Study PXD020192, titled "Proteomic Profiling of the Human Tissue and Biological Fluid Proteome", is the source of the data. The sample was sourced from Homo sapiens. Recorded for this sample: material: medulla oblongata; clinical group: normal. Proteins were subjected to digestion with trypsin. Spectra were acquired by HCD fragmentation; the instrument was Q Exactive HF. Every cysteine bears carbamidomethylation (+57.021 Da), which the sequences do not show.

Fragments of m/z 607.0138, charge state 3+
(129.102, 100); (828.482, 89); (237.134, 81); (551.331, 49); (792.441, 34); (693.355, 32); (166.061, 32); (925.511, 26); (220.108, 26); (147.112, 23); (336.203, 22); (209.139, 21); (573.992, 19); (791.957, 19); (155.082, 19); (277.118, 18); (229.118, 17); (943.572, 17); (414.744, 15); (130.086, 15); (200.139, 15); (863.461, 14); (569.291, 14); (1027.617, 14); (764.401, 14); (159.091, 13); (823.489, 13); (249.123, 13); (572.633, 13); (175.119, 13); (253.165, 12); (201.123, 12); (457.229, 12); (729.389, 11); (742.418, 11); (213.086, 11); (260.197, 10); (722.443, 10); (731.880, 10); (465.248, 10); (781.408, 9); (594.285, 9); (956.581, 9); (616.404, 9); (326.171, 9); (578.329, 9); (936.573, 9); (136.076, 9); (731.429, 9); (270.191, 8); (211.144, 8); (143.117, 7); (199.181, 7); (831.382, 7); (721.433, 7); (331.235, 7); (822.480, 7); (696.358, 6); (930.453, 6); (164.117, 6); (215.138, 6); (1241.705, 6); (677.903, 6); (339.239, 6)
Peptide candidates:
* VHVELDVAKPDLTAALK | 99%
PTMs: none
Calculated mass: 1818.0251 Da
Bond coverage: 14 of 16
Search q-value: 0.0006
Protein: Glial fibrillary acidic protein (GFAP, P14136)
Position in protein: 220-236
Protein's organism: Homo sapiens
Neutral mass: 1818.020 Da
Specificity: one end was not made by the enzyme
Ions assigned:
- y_1-H2O, 129.102
- y_1-NH3, 130.086
- y_1, 147.112
- a_2, 209.139
- b_2, 237.134
- y_2, 260.197
- PDL internal, 326.171
- y_3, 331.235
- b_3, 336.203
- y_8++, 414.744
- VELD internal, 457.229
- b_4, 465.248
- PDLTAA internal, 569.291
- y_16+++, 573.992
- b_5, 578.329
- y_6, 616.404
- y_13++, 677.903
- b_6, 693.355
- y_7, 731.429
- y_14++, 742.418
- y_15++, 791.957
- y_8, 828.482
- b_8, 863.461
- y_9, 956.581
- y_10, 1027.617
- y_12, 1241.705